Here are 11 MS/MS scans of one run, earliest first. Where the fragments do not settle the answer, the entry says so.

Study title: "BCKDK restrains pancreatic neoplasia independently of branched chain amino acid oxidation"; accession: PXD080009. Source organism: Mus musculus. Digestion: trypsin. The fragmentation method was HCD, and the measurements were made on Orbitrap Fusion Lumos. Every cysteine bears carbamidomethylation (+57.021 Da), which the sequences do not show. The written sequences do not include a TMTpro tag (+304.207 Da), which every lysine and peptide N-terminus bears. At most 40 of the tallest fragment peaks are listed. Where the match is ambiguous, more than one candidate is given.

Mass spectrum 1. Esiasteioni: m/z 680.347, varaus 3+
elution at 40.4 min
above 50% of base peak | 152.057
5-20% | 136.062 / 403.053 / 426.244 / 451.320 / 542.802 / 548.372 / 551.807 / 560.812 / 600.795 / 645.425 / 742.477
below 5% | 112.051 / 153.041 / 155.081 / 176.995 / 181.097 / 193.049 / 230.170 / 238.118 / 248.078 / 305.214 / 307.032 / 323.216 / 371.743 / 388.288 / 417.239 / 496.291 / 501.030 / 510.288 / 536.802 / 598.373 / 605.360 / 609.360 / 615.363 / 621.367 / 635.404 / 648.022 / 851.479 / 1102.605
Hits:
1) S(ph)RS(ph)KS(ph)PPK, probability 35%
2) another sequence or form, probability 65%
What each peak is: 645.425 y3, 548.372 y2, 451.320 y1, 323.216 y3(2+), 305.214 whole tag

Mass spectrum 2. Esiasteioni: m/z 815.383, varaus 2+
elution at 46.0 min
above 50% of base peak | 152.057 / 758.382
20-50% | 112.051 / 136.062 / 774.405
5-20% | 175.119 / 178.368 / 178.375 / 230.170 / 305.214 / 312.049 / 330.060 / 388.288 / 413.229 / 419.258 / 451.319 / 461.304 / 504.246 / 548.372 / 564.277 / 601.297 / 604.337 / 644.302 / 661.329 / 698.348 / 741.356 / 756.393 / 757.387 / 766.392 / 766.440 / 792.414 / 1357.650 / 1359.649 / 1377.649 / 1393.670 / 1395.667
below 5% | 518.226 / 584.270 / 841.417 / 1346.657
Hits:
1) NANST(ph)PPPYER, probability 90%
2) NANS(ph)TPPPYER, probability 5%
What each peak is, assuming the first: 758.382 y6, 774.405 b5-H3PO4, 175.119 y1, 741.356 y6-NH3, 661.329 y5, 604.337 b3, 644.302 y5-NH3, 305.214 whole tag, 564.277 y4, 766.392 precursor-H3PO4(2+), 419.258 b1, 584.270 internal-PPPYE, 841.417 y7-H3PO4

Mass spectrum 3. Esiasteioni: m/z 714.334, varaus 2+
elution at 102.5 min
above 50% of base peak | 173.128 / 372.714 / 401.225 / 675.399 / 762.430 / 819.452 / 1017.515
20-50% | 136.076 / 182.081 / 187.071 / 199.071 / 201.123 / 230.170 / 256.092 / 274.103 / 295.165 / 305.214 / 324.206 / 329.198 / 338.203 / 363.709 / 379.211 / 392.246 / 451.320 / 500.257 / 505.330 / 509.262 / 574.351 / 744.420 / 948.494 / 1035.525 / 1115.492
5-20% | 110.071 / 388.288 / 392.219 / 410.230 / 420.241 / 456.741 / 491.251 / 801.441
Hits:
1) SLS(ph)TSGESLY, probability 90%
2) SLST(ph)SGESLY, probability 5%
What each peak is, assuming the first: 762.430 b5-H3PO4, 675.399 b4-H3PO4, 819.452 b6-H3PO4, 948.494 b7-H3PO4, 256.092 internal-SGE-H2O, 505.330 b2, 1035.525 b8-H3PO4, 1115.492 b8-H2O, 392.246 b1, 274.103 internal-SGE, 136.076 immonium Y, 574.351 b3-H3PO4, 295.165 y2, 182.081 y1, 305.214 whole tag

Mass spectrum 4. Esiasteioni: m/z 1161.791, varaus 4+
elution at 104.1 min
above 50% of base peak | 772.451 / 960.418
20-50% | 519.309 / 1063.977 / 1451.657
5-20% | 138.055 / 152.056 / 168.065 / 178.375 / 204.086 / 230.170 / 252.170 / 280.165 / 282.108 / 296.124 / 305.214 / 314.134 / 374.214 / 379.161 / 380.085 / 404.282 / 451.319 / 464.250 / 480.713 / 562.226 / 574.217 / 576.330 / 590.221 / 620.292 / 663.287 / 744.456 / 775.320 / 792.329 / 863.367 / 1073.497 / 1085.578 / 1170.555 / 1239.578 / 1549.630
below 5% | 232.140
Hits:
1) VDGPVPSEMESSGN(deam)GTKDNLGNSNVPDS(ph)PIPAECEAAGR, probability 45%
2) VDGPVPSEMESSGNGTKDNLGNSNVPDS(ph)PIPAECEAAGR selected as M+1, probability 25%
3) VDGPVPSEMESSGNGTKDNLGN(deam)SNVPDS(ph)PIPAECEAAGR, probability 10%
4) VDGPVPSEMESSGNGTKDN(deam)LGNSNVPDS(ph)PIPAECEAAGR, probability 10%
5) another sequence or form, probability 10%
What each peak is, assuming the first: 960.418 y9, 772.451 b5, 1451.657 y14-H3PO4, 519.309 b2, 744.456 a5, 1170.555 y11, 576.330 b3, 404.282 b1, 663.287 y6, 380.085 internal-PDS(ph), 480.713 y9(2+), 775.320 y14(2+), 620.292 y12-H3PO4(2+), 590.221 internal-PDS(ph)PI, 792.329 y7, 305.214 whole tag, 1549.630 y14, 1085.578 b8, 374.214 y4, 863.367 y8, 296.124 internal-PSE-H2O, 1239.578 y12-H3PO4, 314.134 internal-PSE, 1073.497 y10, 574.217 internal-PSEME, 232.140 y2

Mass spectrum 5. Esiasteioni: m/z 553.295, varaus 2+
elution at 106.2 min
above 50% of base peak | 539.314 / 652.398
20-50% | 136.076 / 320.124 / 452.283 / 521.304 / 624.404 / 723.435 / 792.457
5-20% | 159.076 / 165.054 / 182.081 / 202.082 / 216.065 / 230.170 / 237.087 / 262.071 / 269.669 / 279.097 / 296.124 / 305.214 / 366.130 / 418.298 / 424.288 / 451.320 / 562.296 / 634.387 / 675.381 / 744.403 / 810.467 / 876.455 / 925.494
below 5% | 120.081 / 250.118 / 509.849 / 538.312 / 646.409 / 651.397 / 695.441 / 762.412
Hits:
1) FSIASNY, probability 99%
What each peak is: 539.314 b2, 652.398 b3, 723.435 b4, 136.076 immonium Y, 452.283 b1, 521.304 b2-H2O, 624.404 a3, 792.457 b5-H2O, 634.387 b3-H2O, 182.081 y1, 202.082 internal-SN, 810.467 b5, 279.097 y2-NH3, 305.214 whole tag, 296.124 y2, 424.288 a1, 366.130 y3-NH3, 159.076 internal-AS, 695.441 a4, 120.081 immonium F

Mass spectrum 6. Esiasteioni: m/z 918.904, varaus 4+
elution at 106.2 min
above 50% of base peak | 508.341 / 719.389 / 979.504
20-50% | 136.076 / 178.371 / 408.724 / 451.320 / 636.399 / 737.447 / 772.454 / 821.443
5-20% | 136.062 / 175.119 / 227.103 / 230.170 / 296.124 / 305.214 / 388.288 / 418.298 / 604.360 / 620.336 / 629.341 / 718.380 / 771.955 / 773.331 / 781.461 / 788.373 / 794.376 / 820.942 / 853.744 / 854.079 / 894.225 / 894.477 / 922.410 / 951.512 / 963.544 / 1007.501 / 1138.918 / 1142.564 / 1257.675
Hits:
1) LGEDPYYTENGGGQGYS(ph)SGPGAS(ph)PETQGK selected as M+1, probability 35%
2) LGEDPYYTENGGGQGYSS(ph)GPGAS(ph)PETQGK selected as M+1, probability 25%
3) LGEDPYYT(ph)ENGGGQGYSSGPGAS(ph)PETQGK selected as M+1, probability 20%
4) LGEDPYYTENGGGQGY(ph)SSGPGAS(ph)PETQGK selected as M+1, probability 10%
5) another sequence or form, probability 10%
What each peak is, assuming the first: 719.389 b4, 979.504 b6, 508.341 y2, 136.076 immonium Y, 451.320 y1, 636.399 y3, 737.447 y4, 604.360 b3, 418.298 b1, 1142.564 b7, 1257.675 y10-H3PO4, 629.341 y10-H3PO4(2+), 305.214 whole tag, 963.544 y6, 951.512 a6, 227.103 internal-PE

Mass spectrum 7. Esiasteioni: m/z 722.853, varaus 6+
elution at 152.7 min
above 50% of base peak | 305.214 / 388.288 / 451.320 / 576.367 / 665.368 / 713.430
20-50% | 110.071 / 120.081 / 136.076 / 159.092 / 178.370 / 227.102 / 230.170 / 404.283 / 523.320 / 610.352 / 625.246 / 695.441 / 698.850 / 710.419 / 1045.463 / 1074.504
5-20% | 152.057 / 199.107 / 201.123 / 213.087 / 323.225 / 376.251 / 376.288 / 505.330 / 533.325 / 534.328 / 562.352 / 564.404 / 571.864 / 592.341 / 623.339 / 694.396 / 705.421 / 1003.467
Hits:
1) AFSYDDALEDPAPMT(ph)PPPSDM(ox)GSIPWKPVIPER selected as M+1, probability 20%
2) AFSYDDALEDPAPM(ox)T(ph)PPPSDMGSIPWKPVIPER selected as M+1, probability 15%
3) AFSYDDALEDPAPM(ox)TPPPS(ph)DMGSIPWKPVIPER selected as M+1, probability 10%
4) AFSYDDALEDPAPMT(ph)PPP(ox)SDMGSIPWKPVIPER selected as M+1, probability 10%
5) another sequence or form, probability 45%
What each peak is, assuming the first: 713.430 y9(2+), 305.214 whole tag, 120.081 immonium F, 710.419 y6, 610.352 b3, 136.076 immonium Y, 1074.504 b7, 159.092 immonium W, 523.320 b2, 592.341 b3-H2O, 571.864 y7(2+), 1003.467 b6, 376.251 b1

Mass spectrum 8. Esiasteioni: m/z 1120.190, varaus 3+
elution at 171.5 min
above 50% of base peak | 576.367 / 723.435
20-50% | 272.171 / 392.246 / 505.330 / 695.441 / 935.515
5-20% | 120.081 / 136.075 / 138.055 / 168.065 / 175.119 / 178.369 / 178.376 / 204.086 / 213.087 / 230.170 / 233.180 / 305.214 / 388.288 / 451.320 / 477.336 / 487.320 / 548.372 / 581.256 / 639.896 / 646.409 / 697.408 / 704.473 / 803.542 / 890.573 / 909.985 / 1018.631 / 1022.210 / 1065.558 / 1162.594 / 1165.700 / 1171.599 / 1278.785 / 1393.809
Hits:
1) SLAFPDLS(ph)EGS(ph)S(ph)TEDLFQSVKPR, probability 50%
2) SLAFPDLS(ph)EGSS(ph)T(ph)EDLFQSVKPR, probability 20%
3) SLAFPDLS(ph)EGS(ph)ST(ph)EDLFQSVKPR, probability 15%
4) SLAFPDLSEGS(ph)S(ph)T(ph)EDLFQSVKPR, probability 5%
What each peak is, assuming the first: 576.367 b3, 723.435 b4, 505.330 b2, 392.246 b1, 272.171 y2, 935.515 b6, 695.441 a4, 305.214 whole tag, 1165.700 y7, 890.573 y5, 1018.631 y6, 704.473 y3, 1278.785 y8, 639.896 y8(2+), 120.081 immonium F, 213.087 internal-PD, 548.372 a3, 175.119 y1, 1393.809 y9, 477.336 a2, 487.320 b2-H2O, 697.408 y9(2+), 803.542 y4

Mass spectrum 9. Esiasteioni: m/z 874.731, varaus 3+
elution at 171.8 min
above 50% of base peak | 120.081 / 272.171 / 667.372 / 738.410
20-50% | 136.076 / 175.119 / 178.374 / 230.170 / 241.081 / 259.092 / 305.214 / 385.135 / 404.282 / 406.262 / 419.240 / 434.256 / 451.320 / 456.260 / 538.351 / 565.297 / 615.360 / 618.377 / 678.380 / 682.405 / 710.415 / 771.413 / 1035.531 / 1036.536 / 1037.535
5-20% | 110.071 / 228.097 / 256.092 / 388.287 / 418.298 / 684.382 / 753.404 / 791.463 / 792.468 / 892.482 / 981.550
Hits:
1) TFGGAPGFS(ph)LGS(ph)PLSS(ph)PVFPR, probability 95%
What each peak is: 738.410 b5, 120.081 immonium F, 272.171 y2, 667.372 b4, 615.360 y5, 710.415 a5, 305.214 whole tag, 175.119 y1, 771.413 y7-H3PO4, 406.262 b1, 419.240 y3, 981.550 y9-H3PO4, 892.482 b7, 684.382 y6-H3PO4

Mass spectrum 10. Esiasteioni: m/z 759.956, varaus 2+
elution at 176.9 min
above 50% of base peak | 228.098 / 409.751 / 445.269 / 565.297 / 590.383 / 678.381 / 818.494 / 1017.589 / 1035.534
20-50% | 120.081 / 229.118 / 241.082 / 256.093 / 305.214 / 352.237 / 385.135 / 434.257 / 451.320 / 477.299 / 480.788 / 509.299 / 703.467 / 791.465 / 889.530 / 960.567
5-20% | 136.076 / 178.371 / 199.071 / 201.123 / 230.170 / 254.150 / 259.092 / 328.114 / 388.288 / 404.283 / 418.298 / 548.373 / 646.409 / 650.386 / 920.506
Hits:
1) TALLDAAGVASLL, probability 99%
What each peak is: 1017.589 b8, 590.383 b3, 818.494 b5, 889.530 b6, 703.467 b4, 960.567 b7, 305.214 whole tag, 477.299 b2

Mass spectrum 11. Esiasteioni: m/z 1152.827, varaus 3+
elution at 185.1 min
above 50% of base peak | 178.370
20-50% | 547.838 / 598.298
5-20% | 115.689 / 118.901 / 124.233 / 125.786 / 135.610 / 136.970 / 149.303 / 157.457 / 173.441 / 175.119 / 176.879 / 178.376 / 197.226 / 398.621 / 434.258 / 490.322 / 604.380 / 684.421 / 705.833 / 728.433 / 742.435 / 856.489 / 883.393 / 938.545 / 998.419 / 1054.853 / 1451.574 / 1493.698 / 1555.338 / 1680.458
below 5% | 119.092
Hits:
1) ELKDLFELDS(ph)S(ph)EGEDS(ph)TDFFER, probability 55%
2) ELKDLFELDS(ph)S(ph)EGEDST(ph)DFFER, probability 30%
3) another sequence or form, probability 15%
What each peak is, assuming the first: 598.298 y4, 547.838 b4(2+), 742.435 b7(2+), 883.393 y7-H3PO4, 175.119 y1, 998.419 y8-H3PO4, 434.258 b1, 856.489 b9(2+), 604.380 b5(2+), 490.322 b3(2+)